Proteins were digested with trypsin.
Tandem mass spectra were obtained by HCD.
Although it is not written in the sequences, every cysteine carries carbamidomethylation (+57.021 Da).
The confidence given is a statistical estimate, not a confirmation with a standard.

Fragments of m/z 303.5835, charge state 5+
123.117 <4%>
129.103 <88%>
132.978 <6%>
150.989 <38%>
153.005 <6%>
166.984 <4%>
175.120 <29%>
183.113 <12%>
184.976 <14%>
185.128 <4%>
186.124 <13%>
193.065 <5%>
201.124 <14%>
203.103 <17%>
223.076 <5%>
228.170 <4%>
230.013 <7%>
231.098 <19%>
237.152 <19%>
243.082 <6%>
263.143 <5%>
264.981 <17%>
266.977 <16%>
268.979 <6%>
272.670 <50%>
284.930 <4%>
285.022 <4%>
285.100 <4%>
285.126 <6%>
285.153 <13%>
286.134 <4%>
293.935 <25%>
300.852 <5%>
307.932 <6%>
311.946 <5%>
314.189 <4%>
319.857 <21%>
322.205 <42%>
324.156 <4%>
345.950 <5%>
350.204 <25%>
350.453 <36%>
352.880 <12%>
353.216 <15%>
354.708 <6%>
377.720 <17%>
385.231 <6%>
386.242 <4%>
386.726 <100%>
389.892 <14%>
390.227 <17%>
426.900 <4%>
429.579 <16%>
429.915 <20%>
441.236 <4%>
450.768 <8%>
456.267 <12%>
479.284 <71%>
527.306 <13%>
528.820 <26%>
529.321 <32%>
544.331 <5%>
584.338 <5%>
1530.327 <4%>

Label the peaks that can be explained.
175.120 y1 +R
237.152 y4^2 +AAR
544.331 y5 +A
272.670 y5^2
322.205 y6^2 +V
386.726 y7^2 +E
300.852 y8^3 +K
479.284 y9^2 +G
319.857 y9^3
528.820 y10^2 +V
352.880 y10^3
429.579 y12^3 +TE
228.170 b2 +VK
385.231 y3-17
456.267 y4-17
527.306 y5-17
377.720 y7-18^2
584.338 y11-18^2
441.236 b4-17
186.124 GK internal
203.103 TE-28 internal
231.098 TE internal
353.216 y10^3 M+1
429.915 y12^3 M+1
529.321 y10^2 M+1

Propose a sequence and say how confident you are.
VKTEVGKEVAAARR (99%)

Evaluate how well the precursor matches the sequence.
The expected m/z is 303.5820, making the error +4.9 ppm.

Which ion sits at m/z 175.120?
What appears at m/z 175.120 is y1, namely the last residue (R), charge 1+.

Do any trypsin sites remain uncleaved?
After K2, K7 and R13; 3 in total.

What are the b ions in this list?
b2.